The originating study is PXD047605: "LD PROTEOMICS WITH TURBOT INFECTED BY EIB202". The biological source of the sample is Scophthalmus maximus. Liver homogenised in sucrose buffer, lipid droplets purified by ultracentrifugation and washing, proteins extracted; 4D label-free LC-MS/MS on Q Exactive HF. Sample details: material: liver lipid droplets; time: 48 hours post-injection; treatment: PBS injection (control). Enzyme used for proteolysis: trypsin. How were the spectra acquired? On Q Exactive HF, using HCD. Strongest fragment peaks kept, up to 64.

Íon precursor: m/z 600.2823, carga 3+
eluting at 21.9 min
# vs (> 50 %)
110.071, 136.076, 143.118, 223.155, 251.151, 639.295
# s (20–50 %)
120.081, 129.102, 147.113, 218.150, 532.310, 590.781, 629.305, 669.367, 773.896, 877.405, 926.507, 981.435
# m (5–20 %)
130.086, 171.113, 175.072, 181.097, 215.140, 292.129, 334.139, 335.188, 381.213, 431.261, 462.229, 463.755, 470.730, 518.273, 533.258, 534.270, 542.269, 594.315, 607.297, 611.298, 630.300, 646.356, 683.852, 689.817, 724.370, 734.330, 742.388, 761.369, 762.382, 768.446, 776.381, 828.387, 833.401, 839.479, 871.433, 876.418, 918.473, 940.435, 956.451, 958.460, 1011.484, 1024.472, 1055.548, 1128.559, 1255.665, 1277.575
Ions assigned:
Imm-Y: 136.076
a2: 143.118
Imm-H: 110.071
y11^2: 639.295
y1: 147.113
y1-18: 129.102
y2: 218.150
y1-17: 130.086
b2: 171.113
y9^2: 533.258
y12^2: 689.817
y4: 518.273
b7: 734.330
y11-64^2: 607.297
y11: 1277.575
y8: 918.473
y3: 381.213
First choice: GIYSTPDM[+15.9949]SEAIHYAK
Chance of being right: 99%
Next best: nothing close
Mods: oxidation on M8
Theoretical neutral mass: 1797.8244 Da
Error: +0.4 ppm
Share of listed intensity explained: 43%
Bonds covered: 9 of 15
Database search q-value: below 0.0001
Observed mass: 1797.825 Da
Order not fixed by the main ion series: G1-I2, Y3-S4, P6-D7, S9-I12
Another precursor seems to contribute: HIYQSLESAVHTGQVK/3 at m/z 599.65, with b2 251.151, y4 431.261, y5 532.310, b4 542.269, b5 629.305, y6 669.367, b6 742.388, y8 839.479, b7 871.433, y9 926.507, b8 958.460, y10 1055.548, y12 1255.665